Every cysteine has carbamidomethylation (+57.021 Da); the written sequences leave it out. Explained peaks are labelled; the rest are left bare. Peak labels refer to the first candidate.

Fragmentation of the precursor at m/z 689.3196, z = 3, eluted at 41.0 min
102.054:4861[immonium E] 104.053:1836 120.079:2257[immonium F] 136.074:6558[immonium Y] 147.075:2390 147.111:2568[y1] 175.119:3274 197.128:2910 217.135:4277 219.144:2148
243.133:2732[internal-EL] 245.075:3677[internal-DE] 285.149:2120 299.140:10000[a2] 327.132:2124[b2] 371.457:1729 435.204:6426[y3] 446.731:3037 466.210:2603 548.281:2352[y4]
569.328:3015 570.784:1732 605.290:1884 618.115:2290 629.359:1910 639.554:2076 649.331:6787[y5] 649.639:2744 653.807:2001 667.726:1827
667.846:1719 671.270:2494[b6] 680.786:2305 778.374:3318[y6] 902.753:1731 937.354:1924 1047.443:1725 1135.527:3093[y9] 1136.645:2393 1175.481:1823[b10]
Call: YYGGTEFIDELETLCQK
Reliability: 99%
Mods: only the fixed ones; Theoretical neutral mass: 2064.9350 Da; Error: +0.9 ppm; Cleavages seen: 9 of 16; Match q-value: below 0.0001; Stretches of unproven order: G3-E6, F7-I8, D9-E10, C15-Q16

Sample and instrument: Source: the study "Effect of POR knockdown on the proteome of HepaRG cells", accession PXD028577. The sample material stems from Homo sapiens. Experimental condition: strain: HepaRG; material: differentiated HepaRG cells; genotype: vector control. The enzyme used for digestion was trypsin. The instrument in this experiment was 6550 iFunnel Q-TOF LC/MS.